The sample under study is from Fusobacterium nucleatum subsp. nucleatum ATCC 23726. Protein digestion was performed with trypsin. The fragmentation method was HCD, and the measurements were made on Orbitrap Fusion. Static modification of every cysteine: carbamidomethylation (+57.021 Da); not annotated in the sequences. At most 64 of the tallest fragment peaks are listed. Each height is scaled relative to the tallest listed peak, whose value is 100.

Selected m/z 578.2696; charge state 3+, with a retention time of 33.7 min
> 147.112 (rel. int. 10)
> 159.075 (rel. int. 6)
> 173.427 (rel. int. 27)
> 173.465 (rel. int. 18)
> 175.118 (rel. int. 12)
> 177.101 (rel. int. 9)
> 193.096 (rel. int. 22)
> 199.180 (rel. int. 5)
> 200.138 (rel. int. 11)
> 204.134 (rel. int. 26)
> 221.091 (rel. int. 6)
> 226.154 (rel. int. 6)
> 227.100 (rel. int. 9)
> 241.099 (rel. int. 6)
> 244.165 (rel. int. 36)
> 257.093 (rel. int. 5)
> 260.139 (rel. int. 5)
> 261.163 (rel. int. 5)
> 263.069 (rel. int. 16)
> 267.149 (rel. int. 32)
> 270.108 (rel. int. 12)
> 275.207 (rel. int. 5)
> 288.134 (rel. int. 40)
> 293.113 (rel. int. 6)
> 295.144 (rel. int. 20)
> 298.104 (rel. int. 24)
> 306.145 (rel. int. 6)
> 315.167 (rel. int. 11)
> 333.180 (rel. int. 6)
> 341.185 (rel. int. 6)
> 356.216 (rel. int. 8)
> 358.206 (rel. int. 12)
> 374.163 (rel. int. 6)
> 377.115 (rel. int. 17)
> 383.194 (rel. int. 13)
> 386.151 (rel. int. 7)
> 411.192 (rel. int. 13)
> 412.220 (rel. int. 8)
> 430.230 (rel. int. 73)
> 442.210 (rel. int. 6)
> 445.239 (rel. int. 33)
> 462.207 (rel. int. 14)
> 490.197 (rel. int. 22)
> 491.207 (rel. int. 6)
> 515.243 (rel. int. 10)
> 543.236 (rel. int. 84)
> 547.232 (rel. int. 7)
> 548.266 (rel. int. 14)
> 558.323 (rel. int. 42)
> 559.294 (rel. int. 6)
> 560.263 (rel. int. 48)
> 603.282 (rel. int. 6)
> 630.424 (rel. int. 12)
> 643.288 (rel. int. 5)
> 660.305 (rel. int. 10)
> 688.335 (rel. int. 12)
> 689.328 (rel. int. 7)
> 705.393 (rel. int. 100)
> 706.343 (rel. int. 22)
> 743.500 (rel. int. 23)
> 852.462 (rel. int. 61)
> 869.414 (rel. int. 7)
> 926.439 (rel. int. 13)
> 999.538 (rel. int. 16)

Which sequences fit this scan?
M[Oxidation]DNILGFGYEFPEGK, probability 99%

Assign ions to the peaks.
430.230 [y4], 560.263 [y5-NH3], 204.134 [y2], 490.197 [b4], 706.343 [y6], 377.115 [b3], 263.069 [b2], 926.439 [y8], 688.335 [y6-H2O], 315.167 [y3-H2O], 147.112 [y1], 660.305 [b6], 412.220 [y4-H2O], 689.328 [y6-NH3], 869.414 [y7], 559.294 [y5-H2O], 333.180 [y3], 603.282 [b5], 643.288 [b6-NH3]

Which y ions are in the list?
y1, y2, y3, y4, y6, y7 and y8.